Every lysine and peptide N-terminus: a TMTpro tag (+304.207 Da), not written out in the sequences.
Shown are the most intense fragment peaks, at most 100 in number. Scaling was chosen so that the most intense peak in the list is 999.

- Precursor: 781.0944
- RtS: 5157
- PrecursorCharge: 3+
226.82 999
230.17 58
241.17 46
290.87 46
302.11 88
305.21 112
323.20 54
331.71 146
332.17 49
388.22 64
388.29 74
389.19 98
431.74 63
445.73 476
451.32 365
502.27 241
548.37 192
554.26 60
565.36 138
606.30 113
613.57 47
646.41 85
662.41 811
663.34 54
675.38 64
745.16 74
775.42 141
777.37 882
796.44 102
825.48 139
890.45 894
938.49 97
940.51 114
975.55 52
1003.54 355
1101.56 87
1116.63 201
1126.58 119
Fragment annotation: 451.32 = y1 | 565.36 = y2 | 662.41 = y3 | 331.71 = y3^2+ | 825.48 = y4 | 940.51 = y5 | 1126.58 = y6 | 606.30 = b3 | 777.37 = b5 | 890.45 = b6 | 1003.54 = b7 | 1116.63 = b8 | 323.20 = y3-17^2+ | 975.55 = a7 | 775.42 = parent-17^3+ | 302.11 = int(WD) | 305.21 = whole tag
Proposed sequence: DADGNLILVWDYPNK, very high
Elemental formula: C95[13C]14H167N21[15N]4O31
Explained intensity: 61%
Backbone bonds with an ion: 11 of 14
Source protein: Fibronectin type-III domain-containing protein (Bd3027, Q6MIW8)
Protein positions: 128-142
Precursor neutral mass: 2340.261 Da

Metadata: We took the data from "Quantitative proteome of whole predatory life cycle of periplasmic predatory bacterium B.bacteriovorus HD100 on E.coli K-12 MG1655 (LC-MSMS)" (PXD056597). The sample derives from Bdellovibrio bacteriovorus HD100. Sample details: strain: HD100 and K-12 MG1655; material: cell pellet; genotype: wild type; medium: Ca/HEPES buffer. Enzyme: trypsin. Instrument of acquisition: Orbitrap Fusion Lumos.